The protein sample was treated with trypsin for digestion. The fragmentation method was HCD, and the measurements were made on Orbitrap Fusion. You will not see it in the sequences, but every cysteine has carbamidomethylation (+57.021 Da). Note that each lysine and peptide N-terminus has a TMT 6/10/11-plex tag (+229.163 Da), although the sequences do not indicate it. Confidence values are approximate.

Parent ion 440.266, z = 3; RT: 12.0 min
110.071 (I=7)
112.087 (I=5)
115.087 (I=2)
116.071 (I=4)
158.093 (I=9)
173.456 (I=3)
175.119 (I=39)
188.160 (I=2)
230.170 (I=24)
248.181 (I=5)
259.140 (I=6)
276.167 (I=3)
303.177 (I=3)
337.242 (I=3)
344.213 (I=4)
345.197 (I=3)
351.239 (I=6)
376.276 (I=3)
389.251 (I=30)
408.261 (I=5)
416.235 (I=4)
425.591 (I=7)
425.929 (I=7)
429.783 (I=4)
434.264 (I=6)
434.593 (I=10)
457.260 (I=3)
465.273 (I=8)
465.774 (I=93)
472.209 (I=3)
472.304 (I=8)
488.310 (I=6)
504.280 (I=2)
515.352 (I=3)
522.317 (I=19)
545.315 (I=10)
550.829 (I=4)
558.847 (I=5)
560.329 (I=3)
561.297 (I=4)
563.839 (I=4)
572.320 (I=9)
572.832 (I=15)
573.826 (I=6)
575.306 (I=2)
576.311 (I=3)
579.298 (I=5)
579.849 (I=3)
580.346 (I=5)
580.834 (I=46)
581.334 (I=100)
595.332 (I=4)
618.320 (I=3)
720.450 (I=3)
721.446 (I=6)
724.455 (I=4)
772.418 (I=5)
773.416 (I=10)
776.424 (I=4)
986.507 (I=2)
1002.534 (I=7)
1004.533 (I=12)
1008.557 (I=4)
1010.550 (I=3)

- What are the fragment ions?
  175.119 [y1], 276.167 [y2], 389.251 [y3], 504.280 [y4], 618.320 [y5], 344.213 [b1], 351.239 [b2 2+], 408.261 [b3 2+], 465.774 [b4 2+], 522.317 [b5 2+], 158.093 [y1-NH3], 259.140 [y2-NH3], 457.260 [b4-NH3 2+], 563.839 [b6-H2O 2+], 434.264 [parent-H2O 3+], 434.593 [parent-NH3 3+], 112.087 [imm. R-NH3], 230.170 [tag ion]

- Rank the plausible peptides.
  NKNDLTR
Confidence: 0.99

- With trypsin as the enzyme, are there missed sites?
  The number of missed sites is 1: after K2.

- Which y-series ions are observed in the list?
  y1, y2, y3, y4 and y5.

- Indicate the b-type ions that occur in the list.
  b1, b2, b3, b4 and b5.